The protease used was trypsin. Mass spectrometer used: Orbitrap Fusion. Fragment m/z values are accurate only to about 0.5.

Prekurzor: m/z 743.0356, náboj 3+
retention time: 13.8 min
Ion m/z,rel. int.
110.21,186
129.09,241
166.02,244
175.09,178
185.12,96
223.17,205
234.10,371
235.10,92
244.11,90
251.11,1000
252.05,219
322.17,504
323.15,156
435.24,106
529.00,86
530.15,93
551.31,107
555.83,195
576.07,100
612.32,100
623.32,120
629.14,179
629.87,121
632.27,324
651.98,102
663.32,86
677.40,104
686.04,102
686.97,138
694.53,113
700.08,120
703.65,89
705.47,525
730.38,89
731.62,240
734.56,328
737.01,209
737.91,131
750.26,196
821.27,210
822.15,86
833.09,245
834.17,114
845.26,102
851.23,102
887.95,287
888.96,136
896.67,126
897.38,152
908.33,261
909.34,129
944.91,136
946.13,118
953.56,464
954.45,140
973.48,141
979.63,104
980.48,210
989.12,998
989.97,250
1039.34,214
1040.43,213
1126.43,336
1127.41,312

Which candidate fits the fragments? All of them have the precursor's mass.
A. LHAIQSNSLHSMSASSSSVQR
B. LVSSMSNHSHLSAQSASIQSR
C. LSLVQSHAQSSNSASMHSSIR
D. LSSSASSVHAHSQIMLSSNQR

Best fit: A

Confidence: high
Peak labels: b2 = 251.11 | y19(2+) = 989.12 | y20(3+) = 705.47 | b3 = 322.17 | y18(2+) = 953.56 | y11 = 1126.43 | y12(2+) or b6-18 = 632.27 | y9 = 908.33 | y16(2+) = 833.09 | y10 = 1039.34 | y8 = 821.27 | parent-18(3+) = 737.01 | y7 = 750.26 | y1 = 175.09 | y9 13C = 909.34 | y12-18(2+) = 623.32 | b10(2+) or b16(3+) = 551.31 | b4 = 435.24 | y5 = 576.07 | b14-18(2+) = 730.38 | y8 13C = 822.15 | y6 = 663.32